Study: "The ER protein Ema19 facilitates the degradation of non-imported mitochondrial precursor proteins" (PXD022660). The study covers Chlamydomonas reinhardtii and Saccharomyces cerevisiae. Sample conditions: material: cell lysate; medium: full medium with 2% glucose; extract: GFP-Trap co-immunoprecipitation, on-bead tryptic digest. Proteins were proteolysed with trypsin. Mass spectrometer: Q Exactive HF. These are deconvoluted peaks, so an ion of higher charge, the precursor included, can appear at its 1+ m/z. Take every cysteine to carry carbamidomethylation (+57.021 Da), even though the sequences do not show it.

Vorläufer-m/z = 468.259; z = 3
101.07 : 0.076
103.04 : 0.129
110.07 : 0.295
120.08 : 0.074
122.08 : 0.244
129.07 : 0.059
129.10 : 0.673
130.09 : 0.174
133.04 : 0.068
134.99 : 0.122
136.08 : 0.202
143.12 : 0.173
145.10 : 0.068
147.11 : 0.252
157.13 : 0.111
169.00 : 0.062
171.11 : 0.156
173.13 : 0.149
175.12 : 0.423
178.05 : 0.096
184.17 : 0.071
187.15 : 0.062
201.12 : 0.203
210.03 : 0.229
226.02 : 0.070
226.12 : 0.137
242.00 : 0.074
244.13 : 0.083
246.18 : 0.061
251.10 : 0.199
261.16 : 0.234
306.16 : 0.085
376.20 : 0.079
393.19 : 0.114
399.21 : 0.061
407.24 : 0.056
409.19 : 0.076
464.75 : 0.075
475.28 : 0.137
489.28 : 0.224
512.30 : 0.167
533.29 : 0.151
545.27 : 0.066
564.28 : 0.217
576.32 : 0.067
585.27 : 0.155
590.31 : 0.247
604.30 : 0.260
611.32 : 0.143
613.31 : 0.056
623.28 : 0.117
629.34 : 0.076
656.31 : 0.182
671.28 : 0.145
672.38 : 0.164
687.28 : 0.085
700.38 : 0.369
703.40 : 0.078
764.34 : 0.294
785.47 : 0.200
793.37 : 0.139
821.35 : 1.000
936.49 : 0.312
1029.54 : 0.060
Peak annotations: 147.11 (y1 +K), 261.16 (y2 +N), 475.28 (y4 +TL), 590.31 (y5 +D), 703.40 (y6 +I), 629.34 (b5), 700.38 (b6 +A), 407.24 (b7^2 +I), 464.75 (b8^2 +D), 1029.54 (b9 +T), 129.10 (y1-H2O), 130.09 (y1-NH3), 244.13 (y2-NH3), 611.32 (b5-H2O), 306.16 (b5-H2O^2), 672.38 (a6), 101.07 (imm(Q))
Peptide: SKRQEAIDTLNK
Certainty: high
Other possibilities: none
Elemental formula: C58H103N19O21 | Calculated monoisotopic mass: 1401.7576 Da | Share of listed intensity explained: 28% | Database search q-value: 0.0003 | Organism: Saccharomyces cerevisiae | Order taken from the database: S1-E5